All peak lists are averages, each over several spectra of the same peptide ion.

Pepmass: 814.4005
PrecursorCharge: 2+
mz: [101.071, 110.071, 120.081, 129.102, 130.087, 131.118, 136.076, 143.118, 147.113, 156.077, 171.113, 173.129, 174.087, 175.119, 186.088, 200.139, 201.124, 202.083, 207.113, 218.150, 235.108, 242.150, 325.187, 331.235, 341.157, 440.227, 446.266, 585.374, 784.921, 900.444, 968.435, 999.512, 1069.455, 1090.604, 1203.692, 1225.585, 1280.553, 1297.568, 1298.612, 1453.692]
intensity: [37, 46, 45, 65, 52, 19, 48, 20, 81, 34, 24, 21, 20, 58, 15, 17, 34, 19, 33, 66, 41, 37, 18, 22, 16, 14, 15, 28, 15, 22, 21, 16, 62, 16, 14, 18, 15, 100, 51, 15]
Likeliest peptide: NSQGELVGFDIDLAK and a sodium ion in place of a proton (+21.982 Da), position not fixed by the fragments
Assignment confidence: 0.99
Protein: Histidine-binding periplasmic protein (hisJ, P0AEU0)
Protein positions: 43-57
Species: Escherichia coli
Fragment assignments: {"147.113": "y1 +K", "218.150": "y2 +A", "331.235": "y3 +L", "446.266": "y4 +D", "900.444": "y8", "999.512": "y9 +V", "202.083": "b2 +NS", "1069.455": "b10", "1297.568": "b12 +ID", "129.102": "y1-H2O", "130.087": "y1-NH3", "200.139": "y2-H2O", "201.124": "y2-NH3", "1280.553": "b12-NH3", "174.087": "a2", "186.088": "int QG", "101.071": "immonium Q", "120.081": "immonium F"}

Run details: Sampled organism(s): Escherichia coli. Fragmentation was carried out by HCD.